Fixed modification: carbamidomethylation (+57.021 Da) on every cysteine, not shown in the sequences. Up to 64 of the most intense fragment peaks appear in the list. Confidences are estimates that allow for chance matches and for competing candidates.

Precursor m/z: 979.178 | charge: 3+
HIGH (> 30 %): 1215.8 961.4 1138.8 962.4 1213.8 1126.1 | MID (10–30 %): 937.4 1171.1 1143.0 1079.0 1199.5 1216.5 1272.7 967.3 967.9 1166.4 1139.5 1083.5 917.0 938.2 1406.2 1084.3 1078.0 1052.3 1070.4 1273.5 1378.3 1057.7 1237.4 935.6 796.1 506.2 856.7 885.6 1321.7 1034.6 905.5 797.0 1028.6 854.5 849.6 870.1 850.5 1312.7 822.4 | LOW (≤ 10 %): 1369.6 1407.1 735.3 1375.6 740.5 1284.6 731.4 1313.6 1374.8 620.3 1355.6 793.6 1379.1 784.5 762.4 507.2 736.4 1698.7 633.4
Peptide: K(+4.03)PTETQELVQQVLSLATQDSDNPDLR(+6.02) 90%
Theoretical neutral mass: 2934.5179 Da
Share of listed intensity explained: 28%
Cleavages seen: 10 of 25
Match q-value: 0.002
Protein match: AP-1 complex subunit beta-1 (AP1B1, Q10567)
Location: 495-520
Species: Homo sapiens
Order not fixed by the main ion series: K1-S14, T17-Q18, P23-D24
Fragment assignments: 506.2 is y4; 507.2 is y4 13C; 620.3 is y5; 735.3 is y6; 736.4 is y6 13C; 784.5 is b14-H2O++; 793.6 is b14++; 822.4 is y7; 885.6 is b16++; 937.4 is y8; 938.2 is y8 13C; 1057.7 is b19++; 1166.4 is y10; 1215.8 is b22++; 1237.4 is y11; 1312.7 is b24-H2O++; 1321.7 is b24++; 1378.3 is b25++; 1698.7 is b15

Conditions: The sample derives from Homo sapiens. The sample: strain: 293T; material: cell lysate; extract: streptavidin affinity purification. Enzyme used for proteolysis: trypsin. Data acquired on LTQ Orbitrap Velos. Fragments were measured at unit resolution, so match them within 0.5 m/z.